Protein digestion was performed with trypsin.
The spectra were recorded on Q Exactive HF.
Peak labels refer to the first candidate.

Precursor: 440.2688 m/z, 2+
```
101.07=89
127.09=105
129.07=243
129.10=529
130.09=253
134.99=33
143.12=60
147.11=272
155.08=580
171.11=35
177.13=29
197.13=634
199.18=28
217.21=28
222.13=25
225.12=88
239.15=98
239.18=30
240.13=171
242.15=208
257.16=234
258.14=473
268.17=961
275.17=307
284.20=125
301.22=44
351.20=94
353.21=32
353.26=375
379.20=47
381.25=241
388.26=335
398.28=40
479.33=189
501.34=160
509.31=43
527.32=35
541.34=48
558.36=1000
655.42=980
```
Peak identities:
y1 147.11
y2 275.17
y3 388.26
y4 501.34
y5 558.36
y6 655.42
b2 225.12
b4 379.20
y1-H2O 129.10
y1-NH3 130.09
y2-H2O 257.16
y2-NH3 258.14
y5-NH3 541.34
a2 197.13
a4 351.20
int. PG-CO 127.09
int. GL-CO 143.12
int. PG 155.08
int. GL 171.11
int. IQ 242.15
int. IPG 268.17
int. GLI 284.20
int. IPGL 381.25
int. PGLIQ 509.31
Imm-Q 101.07
Possible sequences:
1. (pyro)-QIPGLIQK [confident, 99%]
Modifications: cyclisation to pyroglutamate on the N-terminus
Formula: C41H70N10O11
Monoisotopic mass: 878.5226 Da
Intensity explained: 85%
Bond coverage: 6 of 7
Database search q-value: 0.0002
Order taken from the database: Q1-I2